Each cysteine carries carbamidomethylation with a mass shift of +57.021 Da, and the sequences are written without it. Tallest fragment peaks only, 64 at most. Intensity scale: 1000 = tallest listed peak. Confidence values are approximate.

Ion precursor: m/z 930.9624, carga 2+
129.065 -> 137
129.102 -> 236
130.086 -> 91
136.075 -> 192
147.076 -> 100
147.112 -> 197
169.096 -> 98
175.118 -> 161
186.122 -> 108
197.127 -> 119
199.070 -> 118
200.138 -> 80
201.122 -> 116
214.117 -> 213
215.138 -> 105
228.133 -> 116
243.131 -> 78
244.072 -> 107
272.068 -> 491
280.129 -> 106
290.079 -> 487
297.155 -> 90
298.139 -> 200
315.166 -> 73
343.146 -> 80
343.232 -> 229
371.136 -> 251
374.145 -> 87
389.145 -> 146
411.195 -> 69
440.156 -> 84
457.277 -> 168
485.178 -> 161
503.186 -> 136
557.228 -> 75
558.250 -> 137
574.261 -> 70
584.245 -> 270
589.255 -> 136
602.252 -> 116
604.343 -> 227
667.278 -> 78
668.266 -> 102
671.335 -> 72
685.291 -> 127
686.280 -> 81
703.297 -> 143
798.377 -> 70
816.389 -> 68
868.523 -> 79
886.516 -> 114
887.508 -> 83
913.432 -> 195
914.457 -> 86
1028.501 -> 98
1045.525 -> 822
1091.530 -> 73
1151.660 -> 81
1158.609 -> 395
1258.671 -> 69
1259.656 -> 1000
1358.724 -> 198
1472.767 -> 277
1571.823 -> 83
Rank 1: ECVNVTINPTQ(deam)FNPVK [90%] or ECVNVTIN(deam)PTQFNPVK [5%]
The fragments leave the site open.
PTMs: deamidation on Q11
Formula: C81H129N21O27S
Error: +0.8 ppm
Cleavages seen: 10 of 15
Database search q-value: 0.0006
Neutral mass: 1859.910 Da
Fragment annotation, taking the likeliest candidate: y1 +K at 147.112 | y3 +PV at 343.232 | y4 +N at 457.277 | y5 +F at 604.343 | y9 at 1045.525 | y10 +I at 1158.609 | y11 +T at 1259.656 | y12 +V at 1358.724 | y13 +N at 1472.767 | y14 +V at 1571.823 | b2 +EC at 290.079 | b3 +V at 389.145 | b4 +N at 503.186 | b5 +V at 602.252 | b6 +T at 703.297 | b7 +I at 816.389 | y1-H2O at 129.102 | y1-NH3 at 130.086 | y8-NH3 at 914.457 | y9-NH3 at 1028.501 | b2-H2O at 272.068 | b3-H2O at 371.136 | b4-H2O at 485.178 | b5-H2O at 584.245 | b6-H2O at 685.291 | b6-NH3 at 686.280 | b7-H2O at 798.377 | a5 at 574.261 | int. VN-CO at 186.122 | int. PV at 197.127 | int. IN-CO at 200.138 | int. VT at 201.122 | int. VN at 214.117 | int. TI at 215.138 | int. IN at 228.133 | int. NVT-H2O at 297.155 | int. NVT at 315.166 | int. CVN at 374.145 | int. PTQ(deam)FN at 589.255

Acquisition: The protease here was trypsin. Spectra were acquired by HCD fragmentation; the instrument was Q Exactive Plus.